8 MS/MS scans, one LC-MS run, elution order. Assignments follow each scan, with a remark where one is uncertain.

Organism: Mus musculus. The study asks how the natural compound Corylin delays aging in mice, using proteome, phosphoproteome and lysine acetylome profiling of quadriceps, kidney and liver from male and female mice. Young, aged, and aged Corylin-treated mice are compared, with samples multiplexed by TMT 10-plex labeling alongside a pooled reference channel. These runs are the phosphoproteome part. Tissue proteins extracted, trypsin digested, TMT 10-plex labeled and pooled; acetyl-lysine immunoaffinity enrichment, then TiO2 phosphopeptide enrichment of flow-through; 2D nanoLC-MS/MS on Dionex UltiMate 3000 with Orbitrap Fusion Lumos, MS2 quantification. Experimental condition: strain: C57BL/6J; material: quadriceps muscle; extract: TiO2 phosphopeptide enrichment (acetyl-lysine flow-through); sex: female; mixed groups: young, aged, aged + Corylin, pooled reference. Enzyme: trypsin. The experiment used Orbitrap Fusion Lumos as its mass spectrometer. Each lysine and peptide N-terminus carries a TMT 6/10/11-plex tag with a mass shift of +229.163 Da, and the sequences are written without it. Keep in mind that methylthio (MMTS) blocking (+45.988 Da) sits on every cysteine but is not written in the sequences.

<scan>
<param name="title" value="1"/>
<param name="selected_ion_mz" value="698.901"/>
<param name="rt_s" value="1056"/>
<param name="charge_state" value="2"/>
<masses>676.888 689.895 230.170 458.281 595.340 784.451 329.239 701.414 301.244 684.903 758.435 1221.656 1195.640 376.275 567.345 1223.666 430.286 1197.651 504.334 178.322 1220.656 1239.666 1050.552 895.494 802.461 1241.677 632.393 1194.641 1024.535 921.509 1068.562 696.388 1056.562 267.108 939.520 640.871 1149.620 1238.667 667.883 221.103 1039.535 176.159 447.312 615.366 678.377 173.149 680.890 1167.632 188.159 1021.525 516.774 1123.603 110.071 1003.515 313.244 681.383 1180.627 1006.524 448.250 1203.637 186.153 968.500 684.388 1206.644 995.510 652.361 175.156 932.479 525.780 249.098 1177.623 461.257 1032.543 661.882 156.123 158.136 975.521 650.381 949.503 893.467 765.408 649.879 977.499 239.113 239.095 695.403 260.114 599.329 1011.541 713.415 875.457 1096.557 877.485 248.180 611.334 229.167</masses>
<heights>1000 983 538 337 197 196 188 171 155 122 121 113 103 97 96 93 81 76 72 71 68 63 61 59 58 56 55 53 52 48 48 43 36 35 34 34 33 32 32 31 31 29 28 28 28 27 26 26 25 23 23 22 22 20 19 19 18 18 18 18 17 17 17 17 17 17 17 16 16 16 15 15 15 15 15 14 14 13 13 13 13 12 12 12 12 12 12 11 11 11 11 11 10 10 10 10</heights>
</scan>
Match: VEHTS[-18.0106]QGAK
Reliability: 0.90
Elemental formula: C55[13C]8H103N15[15N]2O18
Theoretical neutral mass: 1395.7876 Da
Annotation:
| m/z | ion |
|---|---|
| 376.275 | y1 |
| 447.312 | y2 |
| 504.334 | y3 |
| 632.393 | y4 |
| 701.414 | y5 |
| 802.461 | y6 |
| 939.520 | y7 |
| 1068.562 | y8 |
| 329.239 | b1 |
| 458.281 | b2 |
| 595.340 | b3 |
| 696.388 | b4 |
| 765.408 | b5 |
| 893.467 | b6 |
| 1021.525 | b8 |
| 615.366 | y4-NH3 |
| 684.388 | y5-NH3 |
| 784.451 | y6-H2O |
| 921.509 | y7-H2O |
| 461.257 | y7-H2O²⁺ |
| 1050.552 | y8-H2O |
| 525.780 | y8-H2O²⁺ |
| 678.377 | b4-H2O |
| 875.457 | b6-H2O |
| 932.479 | b7-H2O |
| 1003.515 | b8-H2O |
| 301.244 | a1 |
| 430.286 | a2 |
| 567.345 | a3 |
| 689.895 | precursor-H2O²⁺ |
| 221.103 | internal HT-H2O |
| 239.113 | internal HT |
| 249.098 | internal EH-H2O |
| 267.108 | internal EH |
| 110.071 | Imm-H |
| 230.170 | whole tag |

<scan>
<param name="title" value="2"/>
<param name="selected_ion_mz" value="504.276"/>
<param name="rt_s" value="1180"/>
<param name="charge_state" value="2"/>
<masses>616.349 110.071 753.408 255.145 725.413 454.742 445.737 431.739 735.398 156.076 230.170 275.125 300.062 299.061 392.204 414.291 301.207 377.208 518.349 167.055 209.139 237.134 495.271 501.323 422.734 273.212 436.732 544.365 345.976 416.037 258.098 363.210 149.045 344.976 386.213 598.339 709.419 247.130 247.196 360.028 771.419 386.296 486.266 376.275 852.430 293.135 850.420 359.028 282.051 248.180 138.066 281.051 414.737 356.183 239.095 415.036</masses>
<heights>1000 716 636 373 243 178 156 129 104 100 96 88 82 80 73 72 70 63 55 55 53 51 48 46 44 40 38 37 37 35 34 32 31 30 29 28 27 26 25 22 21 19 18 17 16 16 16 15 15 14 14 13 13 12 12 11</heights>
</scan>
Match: ALSDHHV
Reliability: 0.98
Elemental formula: C41[13C]4H71N12[15N]O13
Theoretical neutral mass: 1006.5399 Da
Cleavage: one end was not made by the enzyme
Annotation:
| m/z | ion |
|---|---|
| 255.145 | y2 |
| 392.204 | y3 |
| 301.207 | b1 |
| 414.291 | b2 |
| 501.323 | b3 |
| 616.349 | b4 |
| 753.408 | b5 |
| 377.208 | b5²⁺ |
| 445.737 | b6²⁺ |
| 237.134 | y2-H2O |
| 598.339 | b4-H2O |
| 735.398 | b5-H2O |
| 436.732 | b6-H2O²⁺ |
| 273.212 | a1 |
| 386.296 | a2 |
| 725.413 | a5 |
| 495.271 | precursor-H2O²⁺ |
| 247.130 | internal HH-CO |
| 275.125 | internal HH |
| 110.071 | Imm-H |
| 230.170 | whole tag |

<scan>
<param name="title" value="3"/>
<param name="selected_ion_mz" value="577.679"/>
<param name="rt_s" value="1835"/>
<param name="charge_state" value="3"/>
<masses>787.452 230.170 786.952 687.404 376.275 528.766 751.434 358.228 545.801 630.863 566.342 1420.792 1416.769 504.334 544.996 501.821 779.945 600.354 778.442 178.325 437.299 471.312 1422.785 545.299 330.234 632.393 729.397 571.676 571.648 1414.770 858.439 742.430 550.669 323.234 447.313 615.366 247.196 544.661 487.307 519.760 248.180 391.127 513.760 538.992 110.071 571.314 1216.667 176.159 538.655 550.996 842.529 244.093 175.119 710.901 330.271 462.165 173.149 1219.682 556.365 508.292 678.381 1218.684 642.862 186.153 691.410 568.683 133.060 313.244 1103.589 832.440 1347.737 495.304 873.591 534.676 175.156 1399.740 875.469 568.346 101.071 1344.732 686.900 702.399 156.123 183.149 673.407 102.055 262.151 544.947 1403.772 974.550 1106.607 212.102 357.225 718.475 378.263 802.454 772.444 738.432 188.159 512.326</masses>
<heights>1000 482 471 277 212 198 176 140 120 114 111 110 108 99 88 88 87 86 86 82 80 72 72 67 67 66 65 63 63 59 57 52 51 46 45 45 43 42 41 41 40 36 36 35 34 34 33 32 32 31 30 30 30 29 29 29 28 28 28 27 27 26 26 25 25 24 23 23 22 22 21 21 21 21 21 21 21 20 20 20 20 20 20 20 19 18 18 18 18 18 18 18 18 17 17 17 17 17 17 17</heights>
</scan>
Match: QLEEES[-18.0106]KAK
Reliability: 0.90
Elemental formula: C68[13C]12H134N15[15N]3O23
Theoretical neutral mass: 1730.0183 Da
Annotation:
| m/z | ion |
|---|---|
| 376.275 | y1 |
| 447.313 | y2 |
| 873.591 | y4 |
| 437.299 | y4²⁺ |
| 501.821 | y5²⁺ |
| 566.342 | y6²⁺ |
| 630.863 | y7²⁺ |
| 687.404 | y8²⁺ |
| 358.228 | b1 |
| 471.312 | b2 |
| 600.354 | b3 |
| 729.397 | b4 |
| 858.439 | b5 |
| 642.862 | b7²⁺ |
| 678.381 | b8²⁺ |
| 330.234 | a1 |
| 571.676 | precursor-H2O³⁺ |
| 101.071 | Imm-Q |
| 102.055 | Imm-E |
| 230.170 | whole tag |

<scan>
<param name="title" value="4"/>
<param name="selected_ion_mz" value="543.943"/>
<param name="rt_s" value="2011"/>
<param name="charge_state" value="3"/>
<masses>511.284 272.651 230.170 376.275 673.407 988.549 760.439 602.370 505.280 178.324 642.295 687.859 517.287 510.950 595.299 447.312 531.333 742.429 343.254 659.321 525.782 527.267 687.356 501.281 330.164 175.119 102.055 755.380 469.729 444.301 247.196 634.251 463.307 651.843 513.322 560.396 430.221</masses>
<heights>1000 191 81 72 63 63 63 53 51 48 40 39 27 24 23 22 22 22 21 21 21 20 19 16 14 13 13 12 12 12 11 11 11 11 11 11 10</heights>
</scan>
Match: LTSAASIDGS[+79.9663]RSR
Reliability: 0.60
Other possibilities: LTSAASIDGSRS[+79.9663]R [0.40]
Protein: Protein NDRG2 (Ndrg2, Q9QYG0)
Protein's organism: Mus musculus
Annotation for the first candidate:
| m/z | ion |
|---|---|
| 175.119 | y1 |
| 343.254 | b1 |
| 444.301 | b2 |
| 531.333 | b3 |
| 602.370 | b4 |
| 673.407 | b5 |
| 760.439 | b6 |
| 988.549 | b8 |
| 272.651 | y5-H3PO4²⁺ |
| 659.321 | y6-H3PO4 |
| 330.164 | y6-H3PO4²⁺ |
| 430.221 | y8-H3PO4²⁺ |
| 595.299 | y12-H3PO4²⁺ |
| 513.322 | b3-H2O |
| 742.429 | b6-H2O |
| 511.284 | precursor-H3PO4³⁺ |
| 230.170 | whole tag |

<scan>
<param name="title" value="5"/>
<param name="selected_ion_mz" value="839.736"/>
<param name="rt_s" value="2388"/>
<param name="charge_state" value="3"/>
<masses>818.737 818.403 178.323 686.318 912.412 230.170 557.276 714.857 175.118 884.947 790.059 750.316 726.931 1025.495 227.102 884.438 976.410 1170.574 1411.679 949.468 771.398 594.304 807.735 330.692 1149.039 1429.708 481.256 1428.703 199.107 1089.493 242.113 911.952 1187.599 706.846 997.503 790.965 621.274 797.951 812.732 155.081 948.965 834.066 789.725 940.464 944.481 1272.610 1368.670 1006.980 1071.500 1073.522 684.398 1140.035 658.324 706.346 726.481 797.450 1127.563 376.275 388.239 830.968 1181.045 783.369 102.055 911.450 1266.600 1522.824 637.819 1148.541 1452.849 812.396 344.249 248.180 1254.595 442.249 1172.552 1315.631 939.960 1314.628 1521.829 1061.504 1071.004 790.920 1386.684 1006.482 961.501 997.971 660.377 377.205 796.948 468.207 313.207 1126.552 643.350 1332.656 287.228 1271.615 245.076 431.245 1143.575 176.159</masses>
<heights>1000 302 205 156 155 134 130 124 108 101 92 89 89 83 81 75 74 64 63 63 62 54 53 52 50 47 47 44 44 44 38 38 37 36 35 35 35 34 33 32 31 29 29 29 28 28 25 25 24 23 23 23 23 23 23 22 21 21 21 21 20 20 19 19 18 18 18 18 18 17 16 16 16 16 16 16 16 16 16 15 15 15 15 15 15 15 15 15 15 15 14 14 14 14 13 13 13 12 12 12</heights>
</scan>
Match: M[+15.9949]Q[+0.9840]DEPELPGSPEATETRVER
Reliability: 0.98
Elemental formula: C101[13C]4H170N27[15N]O41S
Theoretical neutral mass: 2516.1904 Da
Protein: Junctional sarcoplasmic reticulum protein 1 (Jsrp1, Q3MI48)
Protein's organism: Mus musculus
Annotation:
| m/z | ion |
|---|---|
| 175.118 | y1 |
| 660.377 | y5 |
| 330.692 | y5²⁺ |
| 961.501 | y8 |
| 481.256 | y8²⁺ |
| 1187.599 | y10 |
| 594.304 | y10²⁺ |
| 637.819 | y11²⁺ |
| 1428.703 | y13 |
| 714.857 | y13²⁺ |
| 771.398 | y14²⁺ |
| 884.438 | y16²⁺ |
| 948.965 | y17²⁺ |
| 1006.482 | y18²⁺ |
| 1071.004 | y19²⁺ |
| 377.205 | b1 |
| 621.274 | b3 |
| 750.316 | b4 |
| 976.410 | b6 |
| 1089.493 | b7 |
| 643.350 | y5-NH3 |
| 944.481 | y8-NH3 |
| 1073.522 | y9-NH3 |
| 1170.574 | y10-NH3 |
| 1314.628 | y12-NH3 |
| 1411.679 | y13-NH3 |
| 706.346 | y13-NH3²⁺ |
| 939.960 | y17-H2O²⁺ |
| 997.971 | y18-NH3²⁺ |
| 442.249 | b2-CH4SO |
| 557.276 | b3-CH4SO |
| 686.318 | b4-CH4SO |
| 783.369 | b5-CH4SO |
| 912.412 | b6-CH4SO |
| 1025.495 | b7-CH4SO |
| 1266.600 | b10-CH4SO |
| 1061.504 | a7 |
| 818.403 | precursor-CH4SO³⁺ |
| 834.066 | precursor-NH3³⁺ |
| 242.113 | internal PGS |
| 468.207 | internal PGSPE |
| 102.055 | Imm-E |
| 230.170 | whole tag |
| 706.846 | y13-NH3²⁺ isotope |
| 884.947 | y16²⁺ isotope |
| 940.464 | y17-H2O²⁺ isotope |
| 949.468 | y17²⁺ isotope |
| 1006.980 | y18²⁺ isotope |
| 1071.500 | y19²⁺ isotope |
| 1315.631 | y12-NH3 isotope |
| 1429.708 | y13 isotope |

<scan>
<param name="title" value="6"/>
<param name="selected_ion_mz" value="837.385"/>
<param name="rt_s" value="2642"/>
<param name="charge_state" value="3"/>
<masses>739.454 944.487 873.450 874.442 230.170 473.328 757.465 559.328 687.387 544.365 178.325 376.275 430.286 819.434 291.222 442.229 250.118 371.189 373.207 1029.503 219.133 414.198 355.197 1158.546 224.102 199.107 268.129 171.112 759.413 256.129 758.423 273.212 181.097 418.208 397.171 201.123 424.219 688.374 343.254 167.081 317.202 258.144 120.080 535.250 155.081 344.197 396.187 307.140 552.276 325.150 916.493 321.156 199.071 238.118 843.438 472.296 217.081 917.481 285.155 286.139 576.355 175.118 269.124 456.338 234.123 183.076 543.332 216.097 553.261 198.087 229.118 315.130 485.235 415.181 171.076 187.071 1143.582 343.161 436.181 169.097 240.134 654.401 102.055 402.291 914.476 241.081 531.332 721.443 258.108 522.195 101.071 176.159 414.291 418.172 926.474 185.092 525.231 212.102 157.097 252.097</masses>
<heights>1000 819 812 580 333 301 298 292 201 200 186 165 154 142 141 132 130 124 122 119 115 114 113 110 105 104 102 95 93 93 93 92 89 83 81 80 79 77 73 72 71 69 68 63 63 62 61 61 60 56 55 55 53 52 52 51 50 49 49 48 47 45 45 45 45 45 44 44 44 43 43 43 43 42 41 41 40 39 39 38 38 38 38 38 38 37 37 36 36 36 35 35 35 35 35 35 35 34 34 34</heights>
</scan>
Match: SLEQADAPTSQAGGVEAQS[+79.9663]PGTV at M+1
Reliability: 0.90
Elemental formula: C98[13C]4H167N27[15N]O43P
Theoretical neutral mass: 2508.1584 Da
Protein: Syncoilin (Sync, Q9EPM5)
Protein's organism: Mus musculus
Annotation:
| m/z | ion |
|---|---|
| 219.133 | y2 |
| 373.207 | y4 |
| 317.202 | b1 |
| 430.286 | b2 |
| 559.328 | b3 |
| 687.387 | b4 |
| 758.423 | b5 |
| 873.450 | b6 |
| 944.487 | b7 |
| 201.123 | y2-H2O |
| 258.144 | y3-H2O |
| 355.197 | y4-H2O |
| 442.229 | y5-H3PO4 |
| 522.195 | y5-H2O |
| 926.474 | b7-H2O |
| 402.291 | a2 |
| 531.332 | a3 |
| 916.493 | a7 |
| 238.118 | internal PGT-H2O |
| 256.129 | internal PGT |
| 258.108 | internal ADA |
| 268.129 | internal PTS-H2O |
| 285.155 | internal AGGV |
| 286.139 | internal PTS |
| 315.130 | internal QAD |
| 343.161 | internal GGVE |
| 371.189 | internal LEQ |
| 414.198 | internal PTSQ |
| 485.235 | internal PTSQA |
| 101.071 | Imm-Q |
| 102.055 | Imm-E |
| 230.170 | whole tag |

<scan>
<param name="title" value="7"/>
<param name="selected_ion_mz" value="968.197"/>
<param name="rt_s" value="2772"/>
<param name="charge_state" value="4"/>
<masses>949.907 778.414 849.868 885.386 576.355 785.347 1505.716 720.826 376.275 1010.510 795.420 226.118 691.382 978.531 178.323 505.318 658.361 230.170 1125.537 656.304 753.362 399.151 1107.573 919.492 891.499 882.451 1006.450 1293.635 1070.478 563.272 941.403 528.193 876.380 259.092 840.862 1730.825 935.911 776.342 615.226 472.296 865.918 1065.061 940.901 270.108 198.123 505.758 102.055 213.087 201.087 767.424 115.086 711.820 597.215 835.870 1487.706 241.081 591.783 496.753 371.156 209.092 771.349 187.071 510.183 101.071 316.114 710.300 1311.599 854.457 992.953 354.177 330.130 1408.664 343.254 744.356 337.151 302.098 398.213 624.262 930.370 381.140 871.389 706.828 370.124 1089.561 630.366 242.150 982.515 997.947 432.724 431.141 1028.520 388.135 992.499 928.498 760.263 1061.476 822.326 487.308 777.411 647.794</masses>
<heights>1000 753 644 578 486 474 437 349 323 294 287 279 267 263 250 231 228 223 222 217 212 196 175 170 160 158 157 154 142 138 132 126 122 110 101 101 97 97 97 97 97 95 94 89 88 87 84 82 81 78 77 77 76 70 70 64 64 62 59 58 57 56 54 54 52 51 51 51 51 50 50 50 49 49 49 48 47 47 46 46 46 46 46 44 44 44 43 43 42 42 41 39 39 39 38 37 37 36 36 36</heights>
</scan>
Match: LQ[+0.9840]GEHSQNGEEEEAEIQPQPDGEESISDAEK at M+1
Reliability: 0.90
Elemental formula: C154[13C]8H252N40[15N]2O67
Theoretical neutral mass: 3867.7812 Da
Protein: RILP-like protein 1 (Rilpl1, Q9JJC6)
Protein's organism: Mus musculus
Annotation:
| m/z | ion |
|---|---|
| 376.275 | y1 |
| 505.318 | y2 |
| 576.355 | y3 |
| 691.382 | y4 |
| 778.414 | y5 |
| 891.499 | y6 |
| 978.531 | y7 |
| 1107.573 | y8 |
| 1293.635 | y10 |
| 1408.664 | y11 |
| 1505.716 | y12 |
| 753.362 | y12²⁺ |
| 1730.825 | y14 |
| 865.918 | y14²⁺ |
| 835.870 | y28⁴⁺ |
| 343.254 | b1 |
| 472.296 | b2 |
| 658.361 | b4 |
| 795.420 | b5 |
| 398.213 | b5²⁺ |
| 882.451 | b6 |
| 1010.510 | b7 |
| 505.758 | b7²⁺ |
| 487.308 | y2-H2O |
| 1089.561 | y8-H2O |
| 1487.706 | y12-H2O |
| 744.356 | y12-H2O²⁺ |
| 777.411 | b5-H2O |
| 432.724 | b6-H2O²⁺ |
| 992.499 | b7-H2O |
| 496.753 | b7-H2O²⁺ |
| 711.820 | b11-NH3²⁺ |
| 776.342 | b12-NH3²⁺ |
| 840.862 | b13-NH3²⁺ |
| 876.380 | b14-NH3²⁺ |
| 940.901 | b15-NH3²⁺ |
| 1061.476 | b17-NH3²⁺ |
| 630.366 | a4 |
| 767.424 | a5 |
| 854.457 | a6 |
| 982.515 | a7 |
| 187.071 | internal Q[+0.9840]G |
| 198.123 | internal QP-CO |
| 201.087 | internal EA |
| 213.087 | internal PD |
| 226.118 | internal QP |
| 241.081 | internal EE-H2O |
| 242.150 | internal IQ |
| 259.092 | internal EE |
| 270.108 | internal PDG |
| 302.098 | internal DGE |
| 316.114 | internal Q[+0.9840]GE |
| 330.130 | internal EEA |
| 354.177 | internal QPQ |
| 370.124 | internal EEE-H2O |
| 388.135 | internal EEE |
| 399.151 | internal PDGE |
| 431.141 | internal DGEE |
| 528.193 | internal PDGEE |
| 615.226 | internal PDGEES |
| 624.262 | internal PQPDGE |
| 101.071 | Imm-Q |
| 102.055 | Imm-E |
| 230.170 | whole tag |
| 941.403 | b15-NH3²⁺ isotope |

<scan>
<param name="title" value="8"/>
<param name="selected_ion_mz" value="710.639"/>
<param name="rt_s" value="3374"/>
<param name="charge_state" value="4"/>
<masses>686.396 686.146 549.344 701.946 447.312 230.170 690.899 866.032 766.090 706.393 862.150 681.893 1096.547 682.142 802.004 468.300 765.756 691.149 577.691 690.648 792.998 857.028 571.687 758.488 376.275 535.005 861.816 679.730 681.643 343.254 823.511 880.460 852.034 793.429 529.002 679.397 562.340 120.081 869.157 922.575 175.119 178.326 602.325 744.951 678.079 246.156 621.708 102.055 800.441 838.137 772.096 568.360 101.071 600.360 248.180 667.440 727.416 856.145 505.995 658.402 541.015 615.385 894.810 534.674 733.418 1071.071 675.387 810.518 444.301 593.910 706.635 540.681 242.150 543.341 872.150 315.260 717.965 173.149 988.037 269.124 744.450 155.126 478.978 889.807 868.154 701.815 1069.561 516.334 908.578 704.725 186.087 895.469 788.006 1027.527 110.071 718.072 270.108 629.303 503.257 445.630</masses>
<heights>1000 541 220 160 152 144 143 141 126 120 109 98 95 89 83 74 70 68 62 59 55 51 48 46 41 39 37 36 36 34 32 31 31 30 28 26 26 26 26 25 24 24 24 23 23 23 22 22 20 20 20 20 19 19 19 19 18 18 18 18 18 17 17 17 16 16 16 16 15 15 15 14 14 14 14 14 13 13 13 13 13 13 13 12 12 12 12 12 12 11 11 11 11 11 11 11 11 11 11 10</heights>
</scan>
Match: LTFDSSFS[+79.9663]PNTGKKN[+0.9840]AK
Reliability: 0.90
Elemental formula: C113[13C]16H208N25[15N]4O39P
Theoretical neutral mass: 2838.5340 Da
Protein: Non-selective voltage-gated ion channel VDAC1 (Vdac1, Q60932)
Protein's organism: Mus musculus
Annotation:
| m/z | ion |
|---|---|
| 376.275 | y1 |
| 447.312 | y2 |
| 562.340 | y3 |
| 667.440 | y6²⁺ |
| 717.965 | y7²⁺ |
| 478.978 | y7³⁺ |
| 823.511 | y9²⁺ |
| 549.344 | y9³⁺ |
| 343.254 | b1 |
| 444.301 | b2 |
| 706.393 | b4 |
| 793.429 | b5 |
| 880.460 | b6 |
| 1027.527 | b7 |
| 1096.547 | b8-H3PO4 |
| 315.260 | a1 |
| 686.146 | precursor-H3PO4⁴⁺ |
| 516.334 | internal TGK |
| 120.081 | Imm-F |
| 230.170 | whole tag |
| 686.396 | precursor-H3PO4⁴⁺ isotope |